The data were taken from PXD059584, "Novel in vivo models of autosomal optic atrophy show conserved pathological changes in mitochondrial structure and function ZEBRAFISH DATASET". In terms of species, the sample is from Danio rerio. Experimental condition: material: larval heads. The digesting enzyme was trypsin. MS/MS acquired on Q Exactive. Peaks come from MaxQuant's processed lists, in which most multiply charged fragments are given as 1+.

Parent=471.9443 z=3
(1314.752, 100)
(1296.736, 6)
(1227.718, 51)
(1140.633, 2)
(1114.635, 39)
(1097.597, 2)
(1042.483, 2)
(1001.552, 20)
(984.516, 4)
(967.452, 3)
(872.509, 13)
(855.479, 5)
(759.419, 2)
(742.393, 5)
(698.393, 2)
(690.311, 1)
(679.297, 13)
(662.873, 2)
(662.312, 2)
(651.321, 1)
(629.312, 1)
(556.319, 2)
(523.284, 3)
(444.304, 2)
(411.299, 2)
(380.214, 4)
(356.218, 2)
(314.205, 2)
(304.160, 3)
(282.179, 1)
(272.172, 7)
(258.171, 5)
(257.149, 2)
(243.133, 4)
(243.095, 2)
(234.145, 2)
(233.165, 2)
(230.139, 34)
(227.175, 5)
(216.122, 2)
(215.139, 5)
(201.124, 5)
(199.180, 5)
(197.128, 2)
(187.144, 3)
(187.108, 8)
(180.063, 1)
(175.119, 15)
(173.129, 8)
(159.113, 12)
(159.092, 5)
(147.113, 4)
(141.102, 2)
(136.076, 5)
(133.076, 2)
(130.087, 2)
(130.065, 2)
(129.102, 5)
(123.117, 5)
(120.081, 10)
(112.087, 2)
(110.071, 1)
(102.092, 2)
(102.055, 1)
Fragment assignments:
- y1, 175.119
- y3, 444.304
- y5, 759.419
- y5(2+), 380.214
- y6, 872.509
- y7, 1001.552
- y8, 1114.635
- y9, 1227.718
- y10, 1314.752
- b2, 187.108
- y4-NH3, 556.319
- y5-NH3, 742.393
- y6-NH3, 855.479
- y10-H2O, 1296.736
- b3-H2O, 282.179
- a2, 159.113
- SL-CO internal, 173.129
- LL-CO internal, 199.180
- SL internal, 201.124
- LE-CO internal, 215.139
- LL internal, 227.175
- LE internal, 243.133
- SLL internal, 314.205
- LLE internal, 356.218
- imm. E, 102.055
- imm. R-NH3, 112.087
- imm. W, 159.092
Sequence: VSLLELWELRR - 99%
Elemental formula: C65H108N18O17
Mass error: -2.1 ppm
Explained intensity: 70%
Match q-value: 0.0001
Species: Danio rerio
Order not shown by the fragments: W7-E8, L9-R10